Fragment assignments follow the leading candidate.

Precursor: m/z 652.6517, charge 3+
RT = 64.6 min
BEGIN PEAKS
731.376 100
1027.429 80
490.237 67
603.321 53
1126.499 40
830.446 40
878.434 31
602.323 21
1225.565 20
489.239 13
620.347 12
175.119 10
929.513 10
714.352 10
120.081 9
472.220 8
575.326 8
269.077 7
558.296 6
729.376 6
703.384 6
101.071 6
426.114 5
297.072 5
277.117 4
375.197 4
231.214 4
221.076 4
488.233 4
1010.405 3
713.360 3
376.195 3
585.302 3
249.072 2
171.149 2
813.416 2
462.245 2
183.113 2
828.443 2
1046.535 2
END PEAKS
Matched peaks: 175.12 [y1] | 375.20 [y3] | 489.24 [y4] | 602.32 [y5] | 878.43 [y7] | 1027.43 [y8] | 1126.50 [y9] | 376.20 [b3] | 490.24 [b4] | 603.32 [b5] | 731.38 [b6] | 830.45 [b7] | 929.51 [b8] | 1010.41 [y8-17] | 714.35 [b6-17] | 813.42 [b7-17] | 462.25 [a4] | 575.33 [a5] | 703.38 [a6] | 221.08 [int(VC[Methylthio]-28)] | 249.07 [int(VC[Methylthio])] | 269.08 [int(C[Methylthio]F-28)] | 277.12 [int(FE)] | 297.07 [int(C[Methylthio]F)] | 426.11 [int(C[Methylthio]FE)] | 101.07 [immonium Q] | 120.08 [immonium F]
Sequence: [iTRAQ4plex]-GSSNLQVVC[Methylthio]FEINAER 0.99
Precursor error: -1.5 ppm | Stretches of unproven order: G1-S3, F10-E11, A14-E15

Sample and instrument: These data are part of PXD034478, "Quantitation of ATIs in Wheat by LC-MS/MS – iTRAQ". Species in the dataset: Triticum aestivum and Triticum turgidum subsp. durum. Flour extracted with 50% 1-propanol/Tris/DTT (total extractable protein), acetone precipitation, trypsin digestion, iTRAQ 4-plex labelling, high-pH RP fractionation into 12 fractions, nanoLC on PepMap C18 with Q Exactive HF DDA. Sample details: material: wholemeal flour (grain); extract: total extractable protein (50% 1-propanol, Tris-HCl, DTT), tryptic peptides; itraq mix: control cultivar (114, 116) and ATI-silenced line (115, 117). Digestion enzyme: trypsin. The mass spectrometer was Q Exactive HF.